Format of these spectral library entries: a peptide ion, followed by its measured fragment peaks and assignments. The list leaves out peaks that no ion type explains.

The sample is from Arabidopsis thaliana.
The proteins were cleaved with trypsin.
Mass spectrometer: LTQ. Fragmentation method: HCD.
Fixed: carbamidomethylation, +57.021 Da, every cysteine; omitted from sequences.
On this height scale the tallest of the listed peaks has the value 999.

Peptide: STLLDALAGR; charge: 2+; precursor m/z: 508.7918
<pre>
161.091  208 (a2+)
171.076  202 (b2-H2O+)
175.118  239 (y1+)
189.086  278 (b2+)
232.141  112 (y2+)
284.160  677 (b3-H2O+)
302.174  151 (b3+)
303.176  185 (y3+)
416.261  177 (y4+)
487.298  514 (y5+)
602.324  999 (y6+)
715.407  632 (y7+)
828.492  298 (y8+)
</pre>
Posterior probability: 0.90
Lower-ranked matches: STLIDALAGR 0.10